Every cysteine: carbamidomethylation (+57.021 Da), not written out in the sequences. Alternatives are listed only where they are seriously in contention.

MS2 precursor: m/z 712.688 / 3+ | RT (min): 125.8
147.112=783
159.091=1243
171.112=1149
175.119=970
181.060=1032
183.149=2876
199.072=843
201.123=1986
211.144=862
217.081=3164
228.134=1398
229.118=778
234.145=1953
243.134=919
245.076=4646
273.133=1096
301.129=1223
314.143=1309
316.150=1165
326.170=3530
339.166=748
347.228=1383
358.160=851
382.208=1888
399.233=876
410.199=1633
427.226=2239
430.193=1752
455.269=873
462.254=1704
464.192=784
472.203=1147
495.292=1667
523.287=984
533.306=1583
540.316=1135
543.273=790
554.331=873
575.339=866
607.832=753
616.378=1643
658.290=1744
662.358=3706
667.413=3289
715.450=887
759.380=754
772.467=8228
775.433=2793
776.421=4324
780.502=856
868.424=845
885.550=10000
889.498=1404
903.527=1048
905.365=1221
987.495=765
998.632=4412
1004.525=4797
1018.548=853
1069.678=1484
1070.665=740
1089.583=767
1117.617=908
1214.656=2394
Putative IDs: no peptide assigned
Neutral mass: 2135.042 Da

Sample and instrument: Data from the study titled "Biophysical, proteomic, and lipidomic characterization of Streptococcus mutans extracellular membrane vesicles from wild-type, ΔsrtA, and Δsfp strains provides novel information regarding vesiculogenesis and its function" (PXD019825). The origin of the sample is Streptococcus mutans serotype C. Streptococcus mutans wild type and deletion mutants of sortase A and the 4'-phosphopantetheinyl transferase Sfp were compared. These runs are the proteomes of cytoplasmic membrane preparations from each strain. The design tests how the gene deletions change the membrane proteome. Recorded for this sample: material: cytoplasmic membrane; medium: Terleckyj defined medium; genotype: srtA deletion. Proteins were cut into peptides with trypsin. Instrument for these spectra: Q Exactive HF.